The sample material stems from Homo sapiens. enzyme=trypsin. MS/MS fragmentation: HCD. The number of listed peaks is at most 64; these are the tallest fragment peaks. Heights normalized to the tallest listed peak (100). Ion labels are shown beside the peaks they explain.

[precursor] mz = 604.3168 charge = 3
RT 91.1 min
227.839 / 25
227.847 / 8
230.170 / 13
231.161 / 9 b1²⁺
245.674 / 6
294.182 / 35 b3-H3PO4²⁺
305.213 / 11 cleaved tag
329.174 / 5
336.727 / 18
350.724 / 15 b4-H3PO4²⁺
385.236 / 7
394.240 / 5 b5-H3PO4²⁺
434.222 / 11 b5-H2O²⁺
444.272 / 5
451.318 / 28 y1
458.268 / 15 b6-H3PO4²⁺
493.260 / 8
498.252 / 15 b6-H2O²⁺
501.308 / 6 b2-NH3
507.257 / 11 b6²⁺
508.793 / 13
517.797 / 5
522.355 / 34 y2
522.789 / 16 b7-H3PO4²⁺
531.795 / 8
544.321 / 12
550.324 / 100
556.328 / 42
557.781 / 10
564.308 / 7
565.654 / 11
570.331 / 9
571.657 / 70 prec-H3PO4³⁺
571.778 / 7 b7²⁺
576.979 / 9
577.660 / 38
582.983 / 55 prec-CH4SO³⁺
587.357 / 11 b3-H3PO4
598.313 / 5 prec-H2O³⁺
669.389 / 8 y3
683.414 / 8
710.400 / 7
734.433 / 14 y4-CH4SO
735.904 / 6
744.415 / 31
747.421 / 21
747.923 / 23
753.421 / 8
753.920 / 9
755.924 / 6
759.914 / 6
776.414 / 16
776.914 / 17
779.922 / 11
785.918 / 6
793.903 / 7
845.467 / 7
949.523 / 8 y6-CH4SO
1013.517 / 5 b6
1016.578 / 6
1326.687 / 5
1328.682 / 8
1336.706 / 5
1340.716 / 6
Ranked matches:
#1 (+304.21)-RGS(+79.97)LSQEM(+15.99)AK(+304.21) | 98%
Matched intensity: 41% | Backbone bonds with an ion: 5 of 9 | Protein's organism: Homo sapiens | Precursor neutral mass: 1809.929 Da | Order not shown by the fragments: G2-Q6